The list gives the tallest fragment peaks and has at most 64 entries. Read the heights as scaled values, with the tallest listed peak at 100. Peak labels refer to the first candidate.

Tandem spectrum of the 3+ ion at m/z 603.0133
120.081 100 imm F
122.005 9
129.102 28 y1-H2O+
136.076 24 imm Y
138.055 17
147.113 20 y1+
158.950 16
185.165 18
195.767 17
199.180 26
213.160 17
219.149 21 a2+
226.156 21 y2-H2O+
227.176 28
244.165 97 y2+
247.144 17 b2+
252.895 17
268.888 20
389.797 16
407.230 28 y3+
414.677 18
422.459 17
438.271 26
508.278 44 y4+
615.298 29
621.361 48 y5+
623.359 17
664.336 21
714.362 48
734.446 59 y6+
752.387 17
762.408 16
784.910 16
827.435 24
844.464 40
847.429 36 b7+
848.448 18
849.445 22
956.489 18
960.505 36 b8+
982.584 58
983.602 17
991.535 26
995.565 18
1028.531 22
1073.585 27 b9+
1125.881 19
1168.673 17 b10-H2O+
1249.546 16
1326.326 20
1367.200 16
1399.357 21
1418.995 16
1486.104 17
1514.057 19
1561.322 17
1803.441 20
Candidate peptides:
1. FVVKEEDLLILTYPK	0.99
Theoretical neutral mass: 1806.0179 Da
Measured neutral mass: 1806.018 Da
Order not fixed by the main ion series: F1-V2, V3-D7

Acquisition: This one is from Mus musculus. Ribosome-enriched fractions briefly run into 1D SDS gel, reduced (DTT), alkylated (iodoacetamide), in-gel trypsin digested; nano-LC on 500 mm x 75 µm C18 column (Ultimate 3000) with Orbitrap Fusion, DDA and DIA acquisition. Sample conditions: strain: CD-1 IGS. Peptides were produced with trypsin as the protease. Acquisition instrument: Orbitrap Fusion.